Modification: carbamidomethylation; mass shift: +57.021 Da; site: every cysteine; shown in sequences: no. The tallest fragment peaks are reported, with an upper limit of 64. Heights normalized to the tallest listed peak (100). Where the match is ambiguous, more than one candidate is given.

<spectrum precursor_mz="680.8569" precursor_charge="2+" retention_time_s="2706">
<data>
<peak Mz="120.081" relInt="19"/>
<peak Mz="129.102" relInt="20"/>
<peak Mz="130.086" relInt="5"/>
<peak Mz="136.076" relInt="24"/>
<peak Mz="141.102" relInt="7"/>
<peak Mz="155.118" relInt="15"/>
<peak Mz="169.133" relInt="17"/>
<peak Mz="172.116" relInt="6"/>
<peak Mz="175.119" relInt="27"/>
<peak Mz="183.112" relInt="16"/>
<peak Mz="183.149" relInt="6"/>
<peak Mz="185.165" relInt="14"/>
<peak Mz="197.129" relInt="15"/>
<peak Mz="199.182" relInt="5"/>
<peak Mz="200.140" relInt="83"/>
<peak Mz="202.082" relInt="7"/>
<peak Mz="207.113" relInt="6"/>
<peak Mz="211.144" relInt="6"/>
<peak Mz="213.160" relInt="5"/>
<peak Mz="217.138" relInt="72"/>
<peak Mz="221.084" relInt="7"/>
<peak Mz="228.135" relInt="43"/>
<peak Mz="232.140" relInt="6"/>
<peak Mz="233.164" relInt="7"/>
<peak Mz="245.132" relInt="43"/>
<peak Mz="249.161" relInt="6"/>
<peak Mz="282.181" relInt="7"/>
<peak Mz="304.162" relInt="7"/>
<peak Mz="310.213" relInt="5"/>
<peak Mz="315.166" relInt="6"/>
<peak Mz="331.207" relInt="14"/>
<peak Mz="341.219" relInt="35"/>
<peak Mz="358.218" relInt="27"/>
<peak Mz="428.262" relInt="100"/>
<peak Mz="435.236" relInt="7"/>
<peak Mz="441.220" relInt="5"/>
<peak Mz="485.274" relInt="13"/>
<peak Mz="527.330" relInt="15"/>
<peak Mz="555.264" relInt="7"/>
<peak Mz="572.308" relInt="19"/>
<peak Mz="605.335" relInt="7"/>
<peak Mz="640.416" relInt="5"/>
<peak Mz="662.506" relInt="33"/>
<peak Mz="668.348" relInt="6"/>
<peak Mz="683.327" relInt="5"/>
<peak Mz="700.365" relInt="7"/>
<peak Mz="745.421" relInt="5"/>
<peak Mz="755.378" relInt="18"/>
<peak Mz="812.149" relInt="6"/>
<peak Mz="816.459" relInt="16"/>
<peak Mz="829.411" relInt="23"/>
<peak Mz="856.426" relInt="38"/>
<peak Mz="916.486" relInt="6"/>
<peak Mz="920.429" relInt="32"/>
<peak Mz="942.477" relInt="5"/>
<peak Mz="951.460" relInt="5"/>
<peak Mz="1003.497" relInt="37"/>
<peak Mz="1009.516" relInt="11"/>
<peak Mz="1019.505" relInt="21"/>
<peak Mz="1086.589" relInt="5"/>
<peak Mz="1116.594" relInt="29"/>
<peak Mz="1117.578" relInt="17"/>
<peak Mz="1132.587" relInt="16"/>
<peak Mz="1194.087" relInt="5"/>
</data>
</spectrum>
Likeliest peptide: MILFTSLNHER
Estimated probability: 99%
Competing matches: none found
Error: +1.7 ppm
Bond coverage: 9 of 10
Precursor neutral mass: 1359.699 Da
Fragment annotation: 120.081 (F immonium), 175.119 (y1), 217.138 (a2), 245.132 (b2), 304.162 (y2), 315.166 (int. SLN), 358.218 (b3), 441.220 (y3), 555.264 (y4), 668.348 (y5), 755.378 (y6), 856.426 (y7), 1003.497 (y8)

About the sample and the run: Sample origin: Homo sapiens. The experiment used HCD for fragmentation.